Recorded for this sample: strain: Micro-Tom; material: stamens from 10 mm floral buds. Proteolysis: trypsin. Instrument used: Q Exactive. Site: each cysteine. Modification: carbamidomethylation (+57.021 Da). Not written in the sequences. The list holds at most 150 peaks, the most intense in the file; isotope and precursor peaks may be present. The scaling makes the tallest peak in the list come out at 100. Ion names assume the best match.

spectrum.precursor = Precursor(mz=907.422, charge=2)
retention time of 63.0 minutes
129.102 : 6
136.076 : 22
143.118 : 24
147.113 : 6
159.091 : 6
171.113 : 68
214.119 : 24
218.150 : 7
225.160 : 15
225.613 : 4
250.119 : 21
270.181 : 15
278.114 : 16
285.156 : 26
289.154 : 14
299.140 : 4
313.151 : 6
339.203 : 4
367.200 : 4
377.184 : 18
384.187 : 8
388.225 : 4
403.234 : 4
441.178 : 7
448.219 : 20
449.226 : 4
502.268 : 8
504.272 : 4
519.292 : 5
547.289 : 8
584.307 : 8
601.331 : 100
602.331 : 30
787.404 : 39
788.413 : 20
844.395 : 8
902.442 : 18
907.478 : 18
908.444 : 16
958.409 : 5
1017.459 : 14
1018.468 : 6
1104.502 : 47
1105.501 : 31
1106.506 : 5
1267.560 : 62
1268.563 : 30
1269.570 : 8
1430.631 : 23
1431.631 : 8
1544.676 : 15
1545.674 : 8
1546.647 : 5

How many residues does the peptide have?
Residues: 16.

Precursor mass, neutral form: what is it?
M = (m/z − 1.00728) × 2 = 1812.829 Da.

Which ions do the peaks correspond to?
| m/z | ion |
|---|---|
| 147.113 | y1 +K |
| 218.150 | y2 +A |
| 403.234 | y4 +NA |
| 504.272 | y5 +T |
| 601.331 | y6 +P |
| 787.404 | y7 +W |
| 902.442 | y8 +D |
| 1017.459 | y9 +D |
| 1104.502 | y10 +S |
| 1267.560 | y11 +Y |
| 1430.631 | y12 +Y |
| 1544.676 | y13 +N |
| 171.113 | b2 +VA |
| 270.181 | b3 +V |
| 547.289 | b5 +NY |
| 129.102 | y1-H2O |
| 584.307 | y6-NH3 |
| 367.200 | b4-NH3 |
| 143.118 | a2 |
| 519.292 | a5 |
| 214.119 | int VN |
| 250.119 | int NY-CO |
| 278.114 | int NY |
| 285.156 | int AVN |
| 313.151 | int PTN |
| 377.184 | int VNY |
| 384.187 | int PTNA |
| 441.178 | int NYY |
| 448.219 | int AVNY |
| 136.076 | imm Y |
| 159.091 | imm W |
| 449.226 | int AVNY iso1 |
| 602.331 | y6 iso1 |
| 788.413 | y7 iso1 |
| 1018.468 | y9 iso1 |
| 1105.501 | y10 iso1 |
| 1106.506 | y10 iso2 |
| 1268.563 | y11 iso1 |
| 1269.570 | y11 iso2 |
| 1431.631 | y12 iso1 |
| 1545.674 | y13 iso1 |

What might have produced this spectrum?
VAVNYYSDDWPTNAAK (almost certain, 99%)

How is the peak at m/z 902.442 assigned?
m/z 902.442: y8, the last 8 residues (DWPTNAAK), charge 1+.